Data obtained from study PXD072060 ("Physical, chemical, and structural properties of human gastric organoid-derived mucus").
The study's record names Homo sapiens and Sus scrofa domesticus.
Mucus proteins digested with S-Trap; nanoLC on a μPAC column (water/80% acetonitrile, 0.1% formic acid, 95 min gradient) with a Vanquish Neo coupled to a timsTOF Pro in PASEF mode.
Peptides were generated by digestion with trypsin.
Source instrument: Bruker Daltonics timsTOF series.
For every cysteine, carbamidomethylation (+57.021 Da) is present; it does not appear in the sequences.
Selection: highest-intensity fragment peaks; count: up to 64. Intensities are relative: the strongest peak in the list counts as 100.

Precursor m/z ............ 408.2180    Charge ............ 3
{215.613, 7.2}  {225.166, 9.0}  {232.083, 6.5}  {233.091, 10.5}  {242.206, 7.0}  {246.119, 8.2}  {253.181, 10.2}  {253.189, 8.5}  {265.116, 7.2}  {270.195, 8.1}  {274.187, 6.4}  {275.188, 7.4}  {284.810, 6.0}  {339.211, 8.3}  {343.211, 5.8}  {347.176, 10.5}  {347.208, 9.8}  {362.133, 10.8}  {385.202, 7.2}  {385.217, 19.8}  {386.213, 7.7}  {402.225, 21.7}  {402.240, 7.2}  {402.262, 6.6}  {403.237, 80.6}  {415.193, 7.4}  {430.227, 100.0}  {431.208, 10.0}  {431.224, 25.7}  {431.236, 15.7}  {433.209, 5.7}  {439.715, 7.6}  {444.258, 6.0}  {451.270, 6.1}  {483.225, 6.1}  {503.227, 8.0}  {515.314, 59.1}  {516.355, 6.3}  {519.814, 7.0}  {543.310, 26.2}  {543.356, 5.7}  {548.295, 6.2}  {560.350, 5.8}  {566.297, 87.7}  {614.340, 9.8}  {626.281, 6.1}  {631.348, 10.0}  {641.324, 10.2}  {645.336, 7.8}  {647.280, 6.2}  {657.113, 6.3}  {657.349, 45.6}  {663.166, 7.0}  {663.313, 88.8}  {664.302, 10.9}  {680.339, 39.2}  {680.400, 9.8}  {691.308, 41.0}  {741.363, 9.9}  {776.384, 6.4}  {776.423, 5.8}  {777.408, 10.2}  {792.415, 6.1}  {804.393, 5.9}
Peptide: none found